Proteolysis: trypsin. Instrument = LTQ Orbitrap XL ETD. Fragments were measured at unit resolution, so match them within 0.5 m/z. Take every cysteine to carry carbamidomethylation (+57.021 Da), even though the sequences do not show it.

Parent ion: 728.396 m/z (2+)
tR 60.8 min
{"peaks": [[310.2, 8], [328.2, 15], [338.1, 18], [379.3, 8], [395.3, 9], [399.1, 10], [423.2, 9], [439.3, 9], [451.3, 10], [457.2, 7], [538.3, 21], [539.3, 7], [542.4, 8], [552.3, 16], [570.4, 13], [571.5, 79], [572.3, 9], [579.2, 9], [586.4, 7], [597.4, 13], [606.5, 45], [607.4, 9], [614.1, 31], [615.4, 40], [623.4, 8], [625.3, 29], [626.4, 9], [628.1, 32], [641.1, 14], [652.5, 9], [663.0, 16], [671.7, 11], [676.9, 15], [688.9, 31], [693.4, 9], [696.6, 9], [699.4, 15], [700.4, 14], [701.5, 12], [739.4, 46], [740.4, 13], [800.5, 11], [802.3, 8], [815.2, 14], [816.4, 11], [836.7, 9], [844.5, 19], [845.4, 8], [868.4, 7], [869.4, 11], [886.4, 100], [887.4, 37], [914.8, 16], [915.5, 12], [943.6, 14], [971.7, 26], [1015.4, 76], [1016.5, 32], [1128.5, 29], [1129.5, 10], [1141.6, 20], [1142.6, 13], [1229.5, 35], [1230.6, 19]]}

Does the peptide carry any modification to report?
No, none to report.

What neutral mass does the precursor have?
The m/z less the proton mass (1.00728), all multiplied by 2, is 1454.777 Da.

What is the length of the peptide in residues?
12 residues in total.

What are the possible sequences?
LLTLEFNSSLYR (high)

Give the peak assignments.
b_3-H2O = 310.2, b_3 = 328.2, y_2 = 338.1, b_4-H2O = 423.2, y_3 = 451.3, y_4 = 538.3, y_4 isotope = 539.3, a_5 = 542.4, b_5-H2O = 552.3, b_5 = 570.4, y_10-H2O++ = 606.5, y_10++ = 615.4, y_5 = 625.3, y_5 isotope = 626.4, b_6-H2O = 699.4, y_6 = 739.4, y_6 isotope = 740.4, y_7-H2O = 868.4, y_7-NH3 = 869.4, y_7 = 886.4, y_7 isotope = 887.4, y_8 = 1015.4, y_8 isotope = 1016.5, y_9 = 1128.5, y_9 isotope = 1129.5, y_10 = 1229.5, y_10 isotope = 1230.6

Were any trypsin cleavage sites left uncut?
Missed cleavages: none.

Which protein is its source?
Glutaredoxin domain-containing protein (TCDM_06702, V5DC17), residues 197 to 208.

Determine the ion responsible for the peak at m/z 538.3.
The peak at m/z 538.3 is y_4: the last 4 residues (SLYR), charge 1+.

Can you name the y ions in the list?
y2, y3, y4, y5, y6, y7, y8, y9 and y10.